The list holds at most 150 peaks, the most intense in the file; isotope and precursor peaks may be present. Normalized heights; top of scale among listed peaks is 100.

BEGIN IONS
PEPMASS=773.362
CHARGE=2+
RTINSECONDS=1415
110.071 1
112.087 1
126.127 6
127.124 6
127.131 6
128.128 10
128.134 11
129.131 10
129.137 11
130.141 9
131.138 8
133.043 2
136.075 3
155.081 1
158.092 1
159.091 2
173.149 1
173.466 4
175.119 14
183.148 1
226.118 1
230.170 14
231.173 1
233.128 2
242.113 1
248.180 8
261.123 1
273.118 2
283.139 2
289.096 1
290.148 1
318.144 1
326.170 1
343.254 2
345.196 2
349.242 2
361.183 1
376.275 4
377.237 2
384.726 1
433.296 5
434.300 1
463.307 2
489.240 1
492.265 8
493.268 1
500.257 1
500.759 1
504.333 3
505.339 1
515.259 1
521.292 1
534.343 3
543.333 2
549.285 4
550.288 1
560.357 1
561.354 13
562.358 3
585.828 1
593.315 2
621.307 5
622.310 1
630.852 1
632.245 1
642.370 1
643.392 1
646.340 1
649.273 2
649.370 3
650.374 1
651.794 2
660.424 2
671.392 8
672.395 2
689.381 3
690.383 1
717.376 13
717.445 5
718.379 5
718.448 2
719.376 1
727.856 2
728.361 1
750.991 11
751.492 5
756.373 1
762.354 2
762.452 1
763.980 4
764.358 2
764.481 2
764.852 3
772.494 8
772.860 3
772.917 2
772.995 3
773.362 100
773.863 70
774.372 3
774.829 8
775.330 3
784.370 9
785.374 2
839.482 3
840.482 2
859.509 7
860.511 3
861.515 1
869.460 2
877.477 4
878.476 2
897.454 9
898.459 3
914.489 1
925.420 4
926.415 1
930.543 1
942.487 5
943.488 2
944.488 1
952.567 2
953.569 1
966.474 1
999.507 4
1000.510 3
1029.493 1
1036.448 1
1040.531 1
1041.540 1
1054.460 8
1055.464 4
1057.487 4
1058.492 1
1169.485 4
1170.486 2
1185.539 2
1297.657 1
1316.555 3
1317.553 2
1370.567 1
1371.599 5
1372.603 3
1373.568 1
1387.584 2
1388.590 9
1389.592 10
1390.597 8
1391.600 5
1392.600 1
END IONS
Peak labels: imm(R-NH3) = 112.087 | reporter = 126.127 | reporter = 127.124 | reporter = 127.131 | reporter = 128.128 | reporter = 128.134 | reporter = 129.131 | reporter = 129.137 | reporter = 130.141 | reporter = 131.138 | imm(C(cam)) = 133.043 | imm(Y) = 136.075 | y1-NH3 = 158.092 | y1 = 175.119 | tag ion = 230.170 | tag ion iso1 = 231.173 | y2-NH3 = 273.118 | y2 = 290.148 | a1 = 349.242 | y3 = 361.183 | b1 = 377.237 | y4 = 489.240 | b2 = 492.265 | b2 iso1 = 493.268 | a3 = 593.315 | b3 = 621.307 | b3 iso1 = 622.310 | y5-NH3 = 632.245 | y5 = 649.273 | a4 = 756.373 | y6 = 762.354 | prec-H2O(2+) = 764.358 | prec-NH3(2+) = 764.852 | prec(2+) = 773.362 | prec(2+) iso1 = 773.863 | b4 = 784.370 | b4 iso1 = 785.374 | a5 = 869.460 | b5 = 897.454 | b5 iso1 = 898.459 | y7 = 925.420 | y7 iso1 = 926.415 | a6 = 1029.493 | y8-H2O = 1036.448 | y8 = 1054.460 | y8 iso1 = 1055.464 | b6 = 1057.487 | b6 iso1 = 1058.492 | y9 = 1169.485 | y9 iso1 = 1170.486 | b7 = 1185.539 | b9 = 1371.599 | b9 iso1 = 1372.603
Peptide call: (tmt)-FDEYLC(cam)QADR - 99%
Molecular formula: C64[13C]4H101N16[15N]O22S
Matched intensity: 57%
Bond coverage: 9 of 9
Species: Chaetomium thermophilum
Stretches of unproven order: none

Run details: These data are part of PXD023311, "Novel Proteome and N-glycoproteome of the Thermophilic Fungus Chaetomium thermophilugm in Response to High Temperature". The biological source of the sample is Thermochaetoides thermophila. Sample details: strain: CGMCC 3.17990; material: mycelium; medium: CCM medium; time: 3 days growth; temperature: 30, 50 and 55 °C mixed in one TMT set; fraction: 9. Proteolysis was carried out with trypsin. Precursors were fragmented using HCD; instrument: Q Exactive Plus.